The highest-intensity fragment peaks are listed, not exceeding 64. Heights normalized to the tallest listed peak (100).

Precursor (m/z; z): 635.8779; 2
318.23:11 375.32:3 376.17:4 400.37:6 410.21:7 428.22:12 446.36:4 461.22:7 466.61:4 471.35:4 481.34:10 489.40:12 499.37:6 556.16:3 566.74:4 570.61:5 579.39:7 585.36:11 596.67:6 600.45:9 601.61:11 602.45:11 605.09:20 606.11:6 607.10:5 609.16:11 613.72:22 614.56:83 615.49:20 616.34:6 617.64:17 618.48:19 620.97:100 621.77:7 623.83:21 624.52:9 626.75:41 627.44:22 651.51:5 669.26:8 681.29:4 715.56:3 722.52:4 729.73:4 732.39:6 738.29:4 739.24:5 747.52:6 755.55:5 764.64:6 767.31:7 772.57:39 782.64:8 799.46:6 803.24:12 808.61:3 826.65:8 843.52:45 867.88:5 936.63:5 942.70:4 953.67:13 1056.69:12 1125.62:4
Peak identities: y(3) (318.23), a(5) (400.37), b(5) (428.22), b(6)-H2O (481.34), y(4) (489.40), b(6) (499.37), y(12)++ (579.39), y(5)-NH3 (585.36), y(5) (602.45), precursor-H2O++ (626.75), b(8)-H2O (651.51), y(6) (715.56), y(7)-NH3 (755.55), y(7) (772.57), b(9) (782.64), y(8)-NH3 (826.65), y(8) (843.52), b(10)-NH3 (936.63), y(9) (942.70), b(10) (953.67), y(11) (1056.69)
Top hit: LTGGVAGLLK[+43.0058]GNK (90%)
Mods: carbamylation on K10
Formula: C55H99N17O17
Intensity explained: 34%
Backbone bonds with an ion: 9 of 12
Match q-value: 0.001
Protein match: Dihydrolipoyl dehydrogenase (pdhD, P21880)
Residues: 99-111
Taxon: Bacillus subtilis
Residues whose order the peaks leave open: G11-K13

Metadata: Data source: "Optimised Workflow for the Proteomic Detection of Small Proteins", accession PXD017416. Species of origin: Bacillus subtilis subsp. subtilis str. 168. The sample: strain: 168 trp+; material: cells; extract: Lys-C digest; method: LTQ Orbitrap Elite, CID. The experiment used CID for fragmentation. Expect fragment mass errors of up to 0.5 m/z.